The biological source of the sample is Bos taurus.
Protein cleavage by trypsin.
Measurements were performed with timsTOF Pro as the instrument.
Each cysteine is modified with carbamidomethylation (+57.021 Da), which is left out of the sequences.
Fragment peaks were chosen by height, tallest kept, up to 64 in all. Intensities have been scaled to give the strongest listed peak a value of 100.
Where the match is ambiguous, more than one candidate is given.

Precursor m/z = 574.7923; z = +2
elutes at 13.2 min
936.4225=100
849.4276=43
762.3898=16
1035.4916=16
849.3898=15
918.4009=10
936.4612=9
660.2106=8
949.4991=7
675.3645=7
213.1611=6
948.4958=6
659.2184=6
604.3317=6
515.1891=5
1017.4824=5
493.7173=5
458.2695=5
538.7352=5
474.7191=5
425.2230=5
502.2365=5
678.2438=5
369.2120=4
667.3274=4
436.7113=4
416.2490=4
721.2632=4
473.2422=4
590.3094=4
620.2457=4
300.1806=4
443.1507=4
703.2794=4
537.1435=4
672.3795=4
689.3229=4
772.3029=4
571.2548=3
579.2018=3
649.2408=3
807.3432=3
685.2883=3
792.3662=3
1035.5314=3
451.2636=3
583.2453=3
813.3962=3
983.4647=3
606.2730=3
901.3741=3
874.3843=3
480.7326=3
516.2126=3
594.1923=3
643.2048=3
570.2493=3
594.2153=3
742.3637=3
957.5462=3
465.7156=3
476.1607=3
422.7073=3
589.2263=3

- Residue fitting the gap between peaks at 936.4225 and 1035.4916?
  Taking the difference yields 99.0691, in agreement with valine (V), residue mass 99.0684.

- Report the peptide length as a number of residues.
  Length: 11 residues.

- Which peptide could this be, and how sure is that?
  IVSGSDDNTLK (prob. 99%)

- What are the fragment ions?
  213.1611: b2
590.3094: y5
792.3662: y7
849.3898: y8
918.4009: y9-18
936.4225: y9
1017.4824: y10-18
1035.4916: y10